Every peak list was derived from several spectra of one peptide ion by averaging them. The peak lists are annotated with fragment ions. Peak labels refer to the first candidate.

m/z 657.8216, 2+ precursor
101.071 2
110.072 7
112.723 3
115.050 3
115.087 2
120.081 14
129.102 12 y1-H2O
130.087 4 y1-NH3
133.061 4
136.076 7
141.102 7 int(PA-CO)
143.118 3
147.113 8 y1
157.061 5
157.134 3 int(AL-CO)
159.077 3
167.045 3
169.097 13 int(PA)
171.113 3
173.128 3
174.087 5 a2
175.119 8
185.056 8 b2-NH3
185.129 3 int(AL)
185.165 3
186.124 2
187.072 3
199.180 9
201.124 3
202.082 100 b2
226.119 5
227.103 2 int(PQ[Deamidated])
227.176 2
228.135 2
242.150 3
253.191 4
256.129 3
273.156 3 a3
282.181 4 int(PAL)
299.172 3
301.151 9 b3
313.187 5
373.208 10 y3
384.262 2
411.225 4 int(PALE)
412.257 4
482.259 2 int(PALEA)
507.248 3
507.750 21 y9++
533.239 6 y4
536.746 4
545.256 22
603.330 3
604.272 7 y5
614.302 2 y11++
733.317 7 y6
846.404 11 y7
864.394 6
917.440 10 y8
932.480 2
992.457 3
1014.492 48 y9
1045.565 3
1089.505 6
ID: SNVPALEAC[Carbamidomethyl]PQ[Deamidated]K (confident, 99%)
Monoisotopic mass: 1313.6286 Da
Backbone bonds with an ion: 10 of 11
Protein match: Small ribosomal subunit protein uS12 (rpsL, P0A7S3)

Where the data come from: Sample source (organism): Escherichia coli. Fragmentation used: HCD.